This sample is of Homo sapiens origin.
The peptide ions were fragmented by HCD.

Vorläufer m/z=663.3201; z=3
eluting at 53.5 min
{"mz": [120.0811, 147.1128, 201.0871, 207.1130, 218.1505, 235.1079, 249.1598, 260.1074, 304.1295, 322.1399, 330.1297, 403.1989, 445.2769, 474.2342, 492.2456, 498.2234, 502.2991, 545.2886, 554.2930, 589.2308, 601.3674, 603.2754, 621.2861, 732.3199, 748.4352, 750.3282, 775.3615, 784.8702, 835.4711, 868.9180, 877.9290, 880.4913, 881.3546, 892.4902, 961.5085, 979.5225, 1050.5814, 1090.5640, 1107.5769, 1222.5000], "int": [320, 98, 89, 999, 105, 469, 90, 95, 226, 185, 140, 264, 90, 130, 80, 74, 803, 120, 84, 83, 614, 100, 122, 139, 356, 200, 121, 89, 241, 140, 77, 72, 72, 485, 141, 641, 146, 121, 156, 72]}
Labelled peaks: y1 (147.1128) | y2 (218.1505) | y4 (445.2769) | y5 (502.2991) | y6 (601.3674) | y7 (748.4352) | y8 (835.4711) | y9 (892.4902) | y10 (979.5225) | y11 (1107.5769) | y11^2+ (554.2930) | b2 (235.1079) | b3 (322.1399) | b5 (492.2456) | b6 (621.2861) | b7 (750.3282) | y10-H2O (961.5085) | y11-H2O^2+ (545.2886) | y17-NH3^2+ (868.9180) | b3-H2O (304.1295) | b4-H2O (403.1989) | b5-H2O (474.2342) | b6-H2O (603.2754) | b7-H2O (732.3199) | b12-H2O (1222.5000) | a2 (207.1130) | int. AE (201.0871) | int. MQ (260.1074) | int. AEE (330.1297) | imm F (120.0811)
Putative peptide: SFSVAEEMQSGSFVGNLAK
Probability: 99%
Also possible: none in contention
Elemental formula: C86H134N22O30S
Theoretical neutral mass: 1986.9357 Da
Explained intensity: 89%
Measured neutral mass: 1986.938 Da
Residues the ladder does not order: S1-F2, V4-A5, N16-L17